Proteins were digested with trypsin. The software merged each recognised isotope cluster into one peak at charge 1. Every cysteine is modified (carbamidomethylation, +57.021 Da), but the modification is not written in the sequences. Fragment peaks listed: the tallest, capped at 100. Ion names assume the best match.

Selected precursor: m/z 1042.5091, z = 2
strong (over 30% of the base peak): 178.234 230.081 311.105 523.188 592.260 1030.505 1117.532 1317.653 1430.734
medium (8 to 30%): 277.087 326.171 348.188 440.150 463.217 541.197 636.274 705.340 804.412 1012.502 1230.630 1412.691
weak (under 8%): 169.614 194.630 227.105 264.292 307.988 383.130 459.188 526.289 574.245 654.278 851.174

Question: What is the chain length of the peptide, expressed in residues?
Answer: It has 18 residues.

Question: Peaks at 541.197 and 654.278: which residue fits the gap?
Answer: Observed difference: 113.081. Matching residue: leucine or isoleucine (L/I). Residue mass: 113.084.

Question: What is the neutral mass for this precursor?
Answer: 2083.004 Da, found by subtracting 1.00728 from the m/z and multiplying the difference by 2.

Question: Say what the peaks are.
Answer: 348.188 [y3]; 463.217 [y4]; 592.260 [y5]; 705.340 [y6]; 804.412 [y7]; 1030.505 [y9]; 1117.532 [y10]; 1230.630 [y11]; 1317.653 [y12]; 1430.734 [y13]; 311.105 [b2]; 440.150 [b3]; 541.197 [b4]; 654.278 [b5]; 574.245 [y5-H2O]; 1012.502 [y9-H2O]; 523.188 [b4-H2O]; 636.274 [b5-H2O]; 277.087 [M[Oxidation]E internal]; 326.171 [PEV internal]

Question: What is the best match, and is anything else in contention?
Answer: YM[Oxidation]ETIISLSPEVLEDNSK
Chance of being right: 99%

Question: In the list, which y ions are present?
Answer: y3, y4, y5, y6, y7, y9, y10, y11, y12 and y13.

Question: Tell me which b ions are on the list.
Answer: b2, b3, b4 and b5.

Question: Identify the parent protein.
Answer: Glucose 1,6-bisphosphate synthase (LOC113497187, A0A7E5VVP9, Trichoplusia ni), residues 220 to 237.